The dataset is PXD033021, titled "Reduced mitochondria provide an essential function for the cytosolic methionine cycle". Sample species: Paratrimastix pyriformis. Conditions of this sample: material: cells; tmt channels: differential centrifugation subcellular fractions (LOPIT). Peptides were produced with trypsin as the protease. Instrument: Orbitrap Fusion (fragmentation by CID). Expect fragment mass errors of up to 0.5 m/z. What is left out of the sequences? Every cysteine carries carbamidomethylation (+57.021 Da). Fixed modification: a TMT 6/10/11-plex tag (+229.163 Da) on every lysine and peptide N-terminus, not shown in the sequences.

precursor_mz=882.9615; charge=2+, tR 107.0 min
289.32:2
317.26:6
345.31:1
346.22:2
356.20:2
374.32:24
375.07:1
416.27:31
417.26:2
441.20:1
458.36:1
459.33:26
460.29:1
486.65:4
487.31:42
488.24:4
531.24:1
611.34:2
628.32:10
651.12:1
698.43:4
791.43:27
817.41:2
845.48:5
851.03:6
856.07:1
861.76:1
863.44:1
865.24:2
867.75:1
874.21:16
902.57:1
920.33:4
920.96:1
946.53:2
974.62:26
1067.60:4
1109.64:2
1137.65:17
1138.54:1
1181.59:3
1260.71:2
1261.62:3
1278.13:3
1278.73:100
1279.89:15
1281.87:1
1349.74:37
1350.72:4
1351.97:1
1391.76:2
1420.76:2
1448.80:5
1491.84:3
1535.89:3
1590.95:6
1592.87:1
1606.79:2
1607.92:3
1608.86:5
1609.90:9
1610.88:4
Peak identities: 1278.73 [y_11], 487.31 [b_3], 1349.74 [b_10], 416.27 [y_4], 791.43 [y_7], 459.33 [a_3], 974.62 [b_7], 374.32 [b_2], 1137.65 [b_8], 874.21 [precursor-18(2+)], 1279.89 [y_11+i], 628.32 [y_6], 317.26 [b_1], 1590.95 [b_13], 1448.80 [y_13], 845.48 [b_6], 1067.60 [y_9], 698.43 [b_5], 488.24 [b_3+i], 1350.72 [b_10+i], 1491.84 [b_12], 1181.59 [y_10], 1261.62 [y_11-17], 289.32 [a_1], 1420.76 [b_11], 1109.64 [a_8], 1260.71 [y_11-18], 1391.76 [y_12], 611.34 [y_6-17], 346.22 [a_2], 417.26 [y_4+i], 345.31 [y_3], 1138.54 [b_8+i]
Sequence: SGIPNFQ[Deamidated]YPDAAVR
Match confidence: 0.99
Lower-ranked matches: none close
Mods: deamidation on Q7 | Calculated mass: 1763.9045 Da | Precursor error: +2.2 ppm | Share of listed intensity explained: 87% | Backbone bonds with an ion: 12 of 13 | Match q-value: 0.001 | Neutral mass: 1763.908 Da